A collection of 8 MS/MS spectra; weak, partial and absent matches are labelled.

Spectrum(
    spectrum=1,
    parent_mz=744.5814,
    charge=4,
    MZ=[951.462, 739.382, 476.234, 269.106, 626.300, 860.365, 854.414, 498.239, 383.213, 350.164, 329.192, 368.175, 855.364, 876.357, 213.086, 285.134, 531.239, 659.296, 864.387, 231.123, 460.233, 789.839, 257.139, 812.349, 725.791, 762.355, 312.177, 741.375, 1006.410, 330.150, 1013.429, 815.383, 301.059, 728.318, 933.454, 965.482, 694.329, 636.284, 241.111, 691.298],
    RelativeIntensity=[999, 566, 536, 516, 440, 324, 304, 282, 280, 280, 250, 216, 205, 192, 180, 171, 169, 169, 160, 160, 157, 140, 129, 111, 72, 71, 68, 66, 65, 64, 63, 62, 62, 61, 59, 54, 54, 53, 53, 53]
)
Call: HMVYQSNLGMRS[Phospho]PQNSNPDIQDAHR
Confidence: leaning
Other possibilities: HMVYQSNLGMRSPQNS[Phospho]NPDIQDAHR (doubtful)
Fragment assignments, assuming the first: 312.177 -> y2 +HR; 383.213 -> y3 +A; 498.239 -> y4 +D; 626.300 -> y5 +Q; 739.382 -> y6 +I; 854.414 -> y7 +D; 951.462 -> y8 +P; 476.234 -> y8++; 269.106 -> b2 +HM; 368.175 -> b3 +V; 531.239 -> b4 +Y; 659.296 -> b5 +Q; 330.150 -> b5++; 860.365 -> b7 +SN; 855.364 -> b14++; 933.454 -> y8-H2O; 350.164 -> b3-H2O; 728.318 -> b6-H2O; 241.111 -> a2; 213.086 -> int. PD

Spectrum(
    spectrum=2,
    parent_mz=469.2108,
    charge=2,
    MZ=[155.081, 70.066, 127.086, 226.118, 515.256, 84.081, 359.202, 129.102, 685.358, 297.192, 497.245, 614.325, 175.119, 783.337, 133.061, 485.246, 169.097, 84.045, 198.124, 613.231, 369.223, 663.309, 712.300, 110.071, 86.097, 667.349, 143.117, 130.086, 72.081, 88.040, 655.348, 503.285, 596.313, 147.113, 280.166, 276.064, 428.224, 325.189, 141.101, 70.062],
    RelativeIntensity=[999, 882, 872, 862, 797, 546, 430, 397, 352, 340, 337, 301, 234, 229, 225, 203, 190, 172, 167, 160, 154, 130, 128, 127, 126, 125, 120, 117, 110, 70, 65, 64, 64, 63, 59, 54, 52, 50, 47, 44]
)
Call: GPAVSS[Phospho]PSR
Confidence: fairly confident
Other possibilities: GPAVS[Phospho]SPSR (doubtful)
Modified residues: phosphorylation on S6
Molecular formula: C35H61N12O16P
Calculated monoisotopic mass: 936.4066 Da
Fragment assignments, assuming the first: 175.119 -> y1 +R; 359.202 -> y3 +PS; 613.231 -> y5 +SS[Phospho]; 712.300 -> y6 +V; 783.337 -> y7 +A; 155.081 -> b2 +GP; 226.118 -> b3 +A; 325.189 -> b4 +V; 428.224 -> y4-H3PO4; 515.256 -> y5-H3PO4; 614.325 -> y6-H3PO4; 685.358 -> y7-H3PO4; 127.086 -> a2; 198.124 -> a3; 297.192 -> a4; 141.101 -> int. PA-CO; 169.097 -> int. PA; 70.066 -> immonium P; 72.081 -> immonium V

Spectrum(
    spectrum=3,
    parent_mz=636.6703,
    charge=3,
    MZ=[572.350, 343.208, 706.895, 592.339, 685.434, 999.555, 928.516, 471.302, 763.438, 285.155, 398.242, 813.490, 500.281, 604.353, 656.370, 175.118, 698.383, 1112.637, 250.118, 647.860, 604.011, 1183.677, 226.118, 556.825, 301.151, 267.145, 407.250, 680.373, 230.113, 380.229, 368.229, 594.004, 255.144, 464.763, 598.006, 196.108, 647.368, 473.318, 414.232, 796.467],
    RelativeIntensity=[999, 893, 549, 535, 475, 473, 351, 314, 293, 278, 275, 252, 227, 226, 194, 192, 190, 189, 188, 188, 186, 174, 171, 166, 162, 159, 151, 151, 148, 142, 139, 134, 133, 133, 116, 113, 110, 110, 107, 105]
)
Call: SS[Phospho]KLTQALADQLTKPAR
Confidence: tentative
Other possibilities: S[Phospho]SKLTQALADQLTKPAR (tentative)
Fragment assignments, assuming the first: 175.118 -> y1 +R; 343.208 -> y3 +PA; 471.302 -> y4 +K; 572.350 -> y5 +T; 685.434 -> y6 +L; 813.490 -> y7 +Q; 407.250 -> y7++; 928.516 -> y8 +D; 464.763 -> y8++; 999.555 -> y9 +A; 500.281 -> y9++; 1112.637 -> y10 +L; 556.825 -> y10++; 1183.677 -> y11 +A; 592.339 -> y11++; 656.370 -> y12++ +Q; 706.895 -> y13++ +T; 763.438 -> y14++ +L; 796.467 -> y7-NH3; 647.368 -> y12-H2O++; 647.860 -> y12-NH3++; 285.155 -> b3-H3PO4; 398.242 -> b4-H3PO4; 698.383 -> b7-H3PO4; 604.011 -> precursor-H3PO4+++; 230.113 -> int. TQ; 301.151 -> int. TQA; 414.232 -> int. LTQA; 604.353 -> precursor-H3PO4+++ iso1

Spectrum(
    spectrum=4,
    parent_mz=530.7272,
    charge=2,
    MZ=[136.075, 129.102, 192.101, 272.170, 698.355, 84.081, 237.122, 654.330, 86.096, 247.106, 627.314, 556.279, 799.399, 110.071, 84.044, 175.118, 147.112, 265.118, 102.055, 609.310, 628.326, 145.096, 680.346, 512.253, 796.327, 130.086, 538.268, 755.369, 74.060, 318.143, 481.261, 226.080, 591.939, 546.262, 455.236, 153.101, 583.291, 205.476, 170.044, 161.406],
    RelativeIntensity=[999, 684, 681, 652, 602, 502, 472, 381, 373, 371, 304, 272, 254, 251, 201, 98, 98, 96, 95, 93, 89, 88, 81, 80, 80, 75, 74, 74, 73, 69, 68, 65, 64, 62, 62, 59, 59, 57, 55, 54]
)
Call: YTAATS[Phospho]NPR
Confidence: leaning
Other possibilities: YTAAT[Phospho]SNPR (doubtful)
Fragment assignments, assuming the first: 175.118 -> y1 +R; 272.170 -> y2 +P; 796.327 -> y7; 265.118 -> b2 +YT; 455.236 -> y4-H3PO4; 556.279 -> y5-H3PO4; 627.314 -> y6-H3PO4; 698.355 -> y7-H3PO4; 799.399 -> y8-H3PO4; 247.106 -> b2-H2O; 318.143 -> b3-H2O; 237.122 -> a2; 74.060 -> immonium T; 136.075 -> immonium Y; 628.326 -> y6-H3PO4 iso1

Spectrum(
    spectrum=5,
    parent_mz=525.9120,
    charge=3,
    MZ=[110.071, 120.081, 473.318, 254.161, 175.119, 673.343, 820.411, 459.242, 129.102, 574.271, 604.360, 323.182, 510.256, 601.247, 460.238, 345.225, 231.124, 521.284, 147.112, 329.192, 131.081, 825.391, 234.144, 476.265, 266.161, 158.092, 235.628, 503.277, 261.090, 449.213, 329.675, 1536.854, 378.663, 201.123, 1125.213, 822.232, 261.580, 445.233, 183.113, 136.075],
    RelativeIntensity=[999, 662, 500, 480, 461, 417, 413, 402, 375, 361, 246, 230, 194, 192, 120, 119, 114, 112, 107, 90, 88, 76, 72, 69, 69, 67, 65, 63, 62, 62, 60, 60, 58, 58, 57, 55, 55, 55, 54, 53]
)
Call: RPS[Phospho]PTHFVDFHR
Confidence: confident
Modified residues: phosphorylation on S3
Molecular formula: C68H99N22O20P
Calculated monoisotopic mass: 1574.7144 Da
Fragment assignments: 175.119 -> y1 +R; 459.242 -> y3 +FH; 574.271 -> y4 +D; 673.343 -> y5 +V; 820.411 -> y6 +F; 254.161 -> b2 +RP; 378.663 -> b6++; 158.092 -> y1-NH3; 323.182 -> b3-H3PO4; 521.284 -> b5-H3PO4; 601.247 -> b5-H2O; 329.675 -> b6-H3PO4++; 510.256 -> b9-H3PO4++; 110.071 -> immonium H; 120.081 -> immonium F; 460.238 -> y3 iso1

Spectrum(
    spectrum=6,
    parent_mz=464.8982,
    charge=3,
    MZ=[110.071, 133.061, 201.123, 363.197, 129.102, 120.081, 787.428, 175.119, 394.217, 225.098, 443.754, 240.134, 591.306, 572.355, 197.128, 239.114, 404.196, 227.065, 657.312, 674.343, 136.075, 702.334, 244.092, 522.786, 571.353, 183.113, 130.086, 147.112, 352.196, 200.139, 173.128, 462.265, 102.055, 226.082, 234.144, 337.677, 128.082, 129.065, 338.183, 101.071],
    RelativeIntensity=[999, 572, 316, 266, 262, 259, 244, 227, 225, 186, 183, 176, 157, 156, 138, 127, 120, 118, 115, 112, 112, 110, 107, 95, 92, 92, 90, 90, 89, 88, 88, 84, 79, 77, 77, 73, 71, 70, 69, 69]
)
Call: unknown

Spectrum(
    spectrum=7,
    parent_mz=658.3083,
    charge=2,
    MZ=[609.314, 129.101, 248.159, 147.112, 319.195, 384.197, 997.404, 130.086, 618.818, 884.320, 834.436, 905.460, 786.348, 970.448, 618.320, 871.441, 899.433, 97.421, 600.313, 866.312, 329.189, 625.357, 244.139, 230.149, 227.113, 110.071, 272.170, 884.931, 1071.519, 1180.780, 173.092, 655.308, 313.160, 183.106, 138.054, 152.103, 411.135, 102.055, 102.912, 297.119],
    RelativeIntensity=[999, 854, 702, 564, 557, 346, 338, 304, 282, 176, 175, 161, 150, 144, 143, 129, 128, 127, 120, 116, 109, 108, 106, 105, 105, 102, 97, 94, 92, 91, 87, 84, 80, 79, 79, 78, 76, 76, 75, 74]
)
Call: SRS[Phospho]APSSMIATK
Confidence: confident
Modified residues: phosphorylation on S3
Molecular formula: C50H91N16O21PS
Calculated monoisotopic mass: 1314.6003 Da
Fragment assignments: 147.112 -> y1 +K; 248.159 -> y2 +T; 319.195 -> y3 +A; 834.436 -> y8; 905.460 -> y9 +A; 244.139 -> b2 +SR; 411.135 -> b3 +S[Phospho]; 884.320 -> b8; 997.404 -> b9 +I; 129.101 -> y1-H2O; 130.086 -> y1-NH3; 230.149 -> y2-H2O; 227.113 -> b2-NH3; 313.160 -> b3-H3PO4; 384.197 -> b4-H3PO4; 655.308 -> b7-H3PO4; 786.348 -> b8-H3PO4; 866.312 -> b8-H2O; 899.433 -> b9-H3PO4; 970.448 -> b10-H3PO4; 1071.519 -> b11-H3PO4; 609.314 -> precursor-H3PO4++; 173.092 -> int. AT

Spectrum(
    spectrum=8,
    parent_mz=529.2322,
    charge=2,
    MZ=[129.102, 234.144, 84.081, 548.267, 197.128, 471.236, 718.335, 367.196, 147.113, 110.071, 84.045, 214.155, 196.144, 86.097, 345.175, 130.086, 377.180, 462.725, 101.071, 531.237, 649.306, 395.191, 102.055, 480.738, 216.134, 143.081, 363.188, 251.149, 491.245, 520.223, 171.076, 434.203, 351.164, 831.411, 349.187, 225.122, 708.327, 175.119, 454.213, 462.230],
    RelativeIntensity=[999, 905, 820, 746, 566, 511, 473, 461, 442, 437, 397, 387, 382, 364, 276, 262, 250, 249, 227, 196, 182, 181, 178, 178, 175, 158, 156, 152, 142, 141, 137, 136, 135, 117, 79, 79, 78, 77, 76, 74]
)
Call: QLS[Phospho]TGQESK
Confidence: confident
Modified residues: phosphorylation on S3
Molecular formula: C39H69N12O20P
Calculated monoisotopic mass: 1056.4489 Da
Fragment assignments: 147.113 -> y1 +K; 234.144 -> y2 +S; 363.188 -> y3 +E; 491.245 -> y4 +Q; 548.267 -> y5 +G; 129.102 -> y1-H2O; 130.086 -> y1-NH3; 216.134 -> y2-H2O; 345.175 -> y3-H2O; 531.237 -> y5-NH3; 718.335 -> y7-H3PO4; 831.411 -> y8-H3PO4; 225.122 -> b2-NH3; 101.071 -> a1; 214.155 -> a2; 520.223 -> precursor-H2O++; 84.045 -> immonium E-H2O; 84.081 -> immonium K-NH3; 86.097 -> immonium L/I; 102.055 -> immonium E

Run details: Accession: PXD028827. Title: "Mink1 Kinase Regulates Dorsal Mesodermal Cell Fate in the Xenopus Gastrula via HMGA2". The specimen is from Xenopus tropicalis. Note that the instrument was LTQ Orbitrap Elite.